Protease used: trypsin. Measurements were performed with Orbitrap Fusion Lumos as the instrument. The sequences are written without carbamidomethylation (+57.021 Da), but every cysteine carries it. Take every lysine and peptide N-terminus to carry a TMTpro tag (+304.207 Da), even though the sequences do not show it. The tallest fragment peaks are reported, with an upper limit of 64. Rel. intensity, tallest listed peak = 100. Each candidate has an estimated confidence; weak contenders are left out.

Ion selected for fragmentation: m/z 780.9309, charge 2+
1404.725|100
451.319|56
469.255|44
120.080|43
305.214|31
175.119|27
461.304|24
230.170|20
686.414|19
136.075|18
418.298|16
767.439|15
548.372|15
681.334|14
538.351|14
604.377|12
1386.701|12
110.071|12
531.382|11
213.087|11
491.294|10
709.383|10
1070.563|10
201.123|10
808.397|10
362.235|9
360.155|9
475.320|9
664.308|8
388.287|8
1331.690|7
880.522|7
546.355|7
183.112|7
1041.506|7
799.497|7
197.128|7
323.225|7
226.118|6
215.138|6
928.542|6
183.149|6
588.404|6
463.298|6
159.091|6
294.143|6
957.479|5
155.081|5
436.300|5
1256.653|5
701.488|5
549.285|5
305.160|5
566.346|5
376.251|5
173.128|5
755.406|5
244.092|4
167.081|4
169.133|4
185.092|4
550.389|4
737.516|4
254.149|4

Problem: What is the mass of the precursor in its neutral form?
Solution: Mass (neutral) 1559.847 Da, computed as (m/z − 1.00728) × 2.

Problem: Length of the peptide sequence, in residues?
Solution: It contains 9 residues.

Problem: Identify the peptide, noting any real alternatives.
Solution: WLYLPDFFR (high, 99%)

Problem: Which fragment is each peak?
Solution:
mz,ion
120.080,F immonium
136.075,Y immonium
159.091,W immonium
175.119,y1
305.160,y2-NH3
305.214,intact tag
360.155,internal PDF
463.298,a1
469.255,y3
491.294,b1
604.377,b2
664.308,y5-NH3
681.334,y5
767.439,b3
880.522,b4
957.479,y7
1070.563,y8

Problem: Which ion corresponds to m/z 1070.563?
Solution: The annotation at m/z 1070.563 is y8, which stands for the last 8 residues (LYLPDFFR), charge 1+.

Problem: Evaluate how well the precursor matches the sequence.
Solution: m/z (calc) = 780.9303; error = +0.7 ppm.

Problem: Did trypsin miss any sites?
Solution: No missed sites.

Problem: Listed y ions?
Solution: y1, y3, y5, y7 and y8.